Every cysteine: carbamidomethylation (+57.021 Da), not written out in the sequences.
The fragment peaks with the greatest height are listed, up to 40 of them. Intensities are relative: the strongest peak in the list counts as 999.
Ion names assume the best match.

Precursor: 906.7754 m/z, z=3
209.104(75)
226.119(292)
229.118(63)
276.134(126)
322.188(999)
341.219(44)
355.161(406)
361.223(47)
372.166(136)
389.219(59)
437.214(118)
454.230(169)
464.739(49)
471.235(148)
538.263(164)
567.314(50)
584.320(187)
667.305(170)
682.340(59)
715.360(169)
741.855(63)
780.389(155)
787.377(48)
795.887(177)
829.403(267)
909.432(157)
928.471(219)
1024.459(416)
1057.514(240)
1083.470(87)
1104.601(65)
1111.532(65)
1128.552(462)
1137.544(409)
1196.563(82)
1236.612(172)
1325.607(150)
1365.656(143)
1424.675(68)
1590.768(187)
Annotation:
ion	m/z
y2	322.188
y3	437.214
y4	538.263
y5	667.305
y6	780.389
y7	909.432
y8	1024.459
y9	1137.544
y10	1236.612
y11	1365.656
y13	1590.768
y13 2+	795.887
b2	209.104
b3	372.166
b4	471.235
b5	584.320
b6	715.360
b7	829.403
b8	928.471
b8 2+	464.739
b9	1057.514
b10	1128.552
b13 2+	741.855
y13-NH3 2+	787.377
b10-NH3	1111.532
int(PQ)	226.119
int(VE)	229.118
int(PQE)	355.161
int(PQEV)	454.230
int(PQEVI)	567.314
int(PQEVID)	682.340
Interpretation: AHYVLMNVEAPQEVIDELETN[Deamidated]FR
Confidence: very strong, 99%
Competing matches: none
Mods: deamidation on N21
Mass error: +1.4 ppm
Bonds covered: 19 of 22
From protein: Small ribosomal subunit protein bS6 (rpsF, Q7MYU7)
Observed mass: 2717.304 Da

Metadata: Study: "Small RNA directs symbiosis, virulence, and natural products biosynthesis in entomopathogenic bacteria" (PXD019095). The sample under study is from Photorhabdus laumondii. The peptides come from proteins digested with trypsin. Analysis was carried out on Q Exactive.